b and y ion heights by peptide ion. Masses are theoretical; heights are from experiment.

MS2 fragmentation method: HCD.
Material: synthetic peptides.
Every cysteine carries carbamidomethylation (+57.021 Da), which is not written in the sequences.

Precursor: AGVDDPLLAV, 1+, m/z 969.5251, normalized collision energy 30
189.123; 50 (y2)
228.134; 100 (b3)
302.207; 120 (y3)
343.161; 160 (b4)
458.188; 559 (b5)
512.344; 599 (y5)
555.241; 120 (b6)
668.325; 999 (b7)
781.409; 919 (b8)
852.446; 330 (b9)

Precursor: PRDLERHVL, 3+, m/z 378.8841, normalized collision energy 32
132.102; 170 (y1)
185.098; 40 (b3(2+))
231.170; 50 (y2)
254.161; 80 (b2)
306.161; 10 (b5(2+))
368.229; 20 (y3)
369.188; 200 (b3)
383.732; 20 (y6(2+))
384.212; 999 (b6(2+))
452.741; 569 (b7(2+))
482.272; 50 (b4)
502.275; 70 (b8(2+))
524.330; 30 (y4)
611.315; 230 (b5)
653.373; 40 (y5)
767.416; 310 (b6)

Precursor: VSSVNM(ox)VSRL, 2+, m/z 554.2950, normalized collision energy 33
132.102; 130 (y1)
187.108; 310 (b2)
274.140; 70 (b3)
288.203; 80 (y2)
368.195; 140 (y6(2+))
375.235; 350 (y3)
417.729; 40 (y7(2+))
474.303; 370 (y4)
504.761; 50 (y9(2+))
621.339; 260 (y5)
735.382; 999 (y6)
834.450; 220 (y7)
921.482; 519 (y8)
1008.514; 519 (y9)

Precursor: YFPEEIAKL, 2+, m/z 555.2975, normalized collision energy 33
132.102; 90 (y1)
260.197; 160 (y2)
311.139; 150 (b2)
331.234; 130 (y3)
400.232; 699 (y7(2+))
444.318; 100 (y4)
473.766; 40 (y8(2+))
573.361; 180 (y5)
702.403; 180 (y6)
799.456; 999 (y7)
946.524; 40 (y8)

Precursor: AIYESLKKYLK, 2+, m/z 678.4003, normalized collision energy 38
147.113; 999 (y1)
185.128; 889 (b2)
260.197; 609 (y2)
348.192; 250 (b3)
423.260; 569 (y3)
440.287; 120 (y7(2+))
504.808; 110 (y8(2+))
551.355; 689 (y4)
586.340; 320 (y9(2+))
679.450; 599 (y5)
792.534; 180 (y6)
879.566; 500 (y7)
1008.609; 440 (y8)
1096.604; 100 (b9)
1171.672; 370 (y9)

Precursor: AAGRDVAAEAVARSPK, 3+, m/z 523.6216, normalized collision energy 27
143.081; 103 (b2)
147.113; 103 (y1)
200.103; 15 (b3)
244.166; 132 (y2)
321.172; 132 (b7(2+))
329.206; 220 (y6(2+))
331.198; 59 (y3)
356.690; 118 (b8(2+))
364.724; 543 (y7(2+))
421.212; 661 (b9(2+))
429.246; 294 (y8(2+))
456.730; 426 (b10(2+))
464.764; 206 (y9(2+))
487.299; 88 (y4)
500.283; 88 (y10(2+))
506.265; 147 (b11(2+))
549.817; 103 (y11(2+))
558.336; 999 (y5)
570.299; 191 (b6)
607.330; 73 (y12(2+))
619.834; 235 (b13(2+))
641.337; 543 (b7)
657.404; 676 (y6)
663.350; 455 (b14(2+))
712.374; 588 (b8)
713.892; 103 (y14(2+))
728.441; 588 (y7)
749.410; 88 (y15(2+))
841.416; 573 (b9)
857.484; 206 (y8)
912.453; 485 (b10)
928.521; 73 (y9)
1011.522; 44 (b11)

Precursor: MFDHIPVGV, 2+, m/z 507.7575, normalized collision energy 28
118.086; 270 (y1)
175.108; 749 (y2)
274.176; 40 (y3)
279.116; 20 (b2)
322.647; 40 (b5(2+))
371.173; 110 (b6(2+))
371.229; 180 (y4)
420.707; 20 (b7(2+))
449.218; 10 (b8(2+))
484.313; 20 (y5)
531.202; 290 (b4)
644.286; 999 (b5)
736.399; 40 (y7)
741.339; 170 (b6)
840.407; 390 (b7)
883.467; 60 (y8)
897.429; 160 (b8)

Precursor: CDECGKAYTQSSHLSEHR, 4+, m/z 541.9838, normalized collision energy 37
175.119; 460 (y1)
276.065; 270 (b2)
312.178; 619 (y2)
389.701; 270 (y6(2+))
405.107; 180 (b3)
433.217; 70 (y7(2+))
441.220; 120 (y3)
476.733; 200 (y8(2+))
528.253; 999 (y4)
534.266; 40 (y14(3+))
540.763; 140 (y9(2+))
587.609; 130 (y15(3+))
591.286; 490 (y10(2+))
630.623; 50 (y16(3+))
641.337; 689 (y5)
668.966; 170 (y17(3+))
672.818; 320 (y11(2+))
708.337; 400 (y12(2+))
772.384; 40 (y13(2+))
778.395; 280 (y6)
800.895; 110 (y14(2+))
821.292; 50 (b7)
865.427; 200 (y7)
952.460; 330 (y8)
1080.518; 120 (y9)
1181.566; 50 (y10)